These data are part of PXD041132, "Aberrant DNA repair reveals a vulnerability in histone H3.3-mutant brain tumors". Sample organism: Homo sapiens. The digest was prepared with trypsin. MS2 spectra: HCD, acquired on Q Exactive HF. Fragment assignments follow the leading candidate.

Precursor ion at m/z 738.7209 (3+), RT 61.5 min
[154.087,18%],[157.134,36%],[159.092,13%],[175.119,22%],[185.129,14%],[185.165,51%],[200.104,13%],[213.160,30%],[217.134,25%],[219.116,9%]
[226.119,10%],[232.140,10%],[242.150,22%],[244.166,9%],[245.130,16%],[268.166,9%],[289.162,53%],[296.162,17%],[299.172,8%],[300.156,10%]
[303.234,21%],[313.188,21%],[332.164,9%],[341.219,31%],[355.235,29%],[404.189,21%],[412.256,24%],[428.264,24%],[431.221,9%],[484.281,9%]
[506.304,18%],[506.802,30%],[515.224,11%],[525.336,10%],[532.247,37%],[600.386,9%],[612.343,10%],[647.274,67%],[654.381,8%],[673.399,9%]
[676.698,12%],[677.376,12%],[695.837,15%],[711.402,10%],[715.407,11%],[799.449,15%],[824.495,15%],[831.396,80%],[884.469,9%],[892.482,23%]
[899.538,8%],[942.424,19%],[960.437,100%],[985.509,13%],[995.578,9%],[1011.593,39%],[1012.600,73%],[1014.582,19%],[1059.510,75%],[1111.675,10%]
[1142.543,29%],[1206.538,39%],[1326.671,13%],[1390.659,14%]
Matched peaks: int. AL-28 (157.134) | y1 (175.119) | int. AL (185.129) | a2 (185.165) | int. QA (200.104) | b2 (213.160) | y2 (232.140) | int. LQ (242.150) | y3 (289.162) | int. K(prop)D (300.156) | int. LQA (313.188) | int. K(prop)M(ox) (332.164) | b3 (341.219) | int. GLK(prop) (355.235) | y4 (404.189) | b4 (412.256) | y5-17 (515.224) | b5 (525.336) | y5 (532.247) | y6 (647.274) | b6 (654.381) | y11^2+ (695.837) | b7 (711.402) | b8 (824.495) | y7 (831.396) | y8-18 (942.424) | y8 (960.437) | y9 (1059.510) | y10-64 (1142.543) | y10 (1206.538) | y11-64 (1326.671) | y11 (1390.659)
First choice: VLQALEGLK(prop)M(ox)VEK(prop)DQDGGR, 90%
Molecular formula: C94H160N26O33S
Theoretical neutral mass: 2213.1362 Da
Mass error: +2.1 ppm
Intensity explained: 64%
Backbone bonds with an ion: 17 of 18
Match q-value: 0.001
Protein's organism: Homo sapiens
Precursor neutral mass: 2213.141 Da
Residues the ladder does not order: V1-L2